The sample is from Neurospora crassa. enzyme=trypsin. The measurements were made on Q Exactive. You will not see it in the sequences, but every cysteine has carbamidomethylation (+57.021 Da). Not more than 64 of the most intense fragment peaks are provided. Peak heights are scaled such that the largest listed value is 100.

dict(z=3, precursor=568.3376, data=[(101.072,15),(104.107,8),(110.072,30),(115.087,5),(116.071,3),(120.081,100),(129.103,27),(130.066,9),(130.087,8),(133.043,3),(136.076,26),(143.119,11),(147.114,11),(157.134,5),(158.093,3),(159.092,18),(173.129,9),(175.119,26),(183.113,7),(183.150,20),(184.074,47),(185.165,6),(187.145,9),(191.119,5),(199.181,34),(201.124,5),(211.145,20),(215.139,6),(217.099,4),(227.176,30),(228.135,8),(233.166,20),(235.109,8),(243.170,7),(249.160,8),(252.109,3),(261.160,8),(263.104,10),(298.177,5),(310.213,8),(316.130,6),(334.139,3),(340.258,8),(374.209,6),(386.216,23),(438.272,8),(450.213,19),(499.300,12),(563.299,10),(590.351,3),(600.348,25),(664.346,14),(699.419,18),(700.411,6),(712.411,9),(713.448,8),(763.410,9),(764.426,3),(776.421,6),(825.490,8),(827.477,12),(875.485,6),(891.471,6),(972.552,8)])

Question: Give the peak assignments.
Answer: 101.072 (imm. Q), 136.076 (imm. Y), 158.093 (y1-NH3), 175.119 (y1), 199.181 (a2), 217.099 (y4-NH3++), 227.176 (b2), 310.213 (int PLV), 340.258 (b3), 374.209 (int IYP), 386.216 (y4-CH4SO), 438.272 (int PLVQ), 450.213 (y4), 499.300 (y5-CH4SO), 563.299 (y5), 600.348 (y6-CH4SO), 664.346 (y6), 699.419 (y7-CH4SO), 713.448 (b6), 763.410 (y7), 827.477 (y8-CH4SO), 891.471 (y8)

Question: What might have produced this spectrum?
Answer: LLIYPLVQVTLGAM[Oxidation]R
Confidence: very high, 99%

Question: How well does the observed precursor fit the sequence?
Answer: Against the calculated m/z of 568.3357, the error is +3.4 ppm.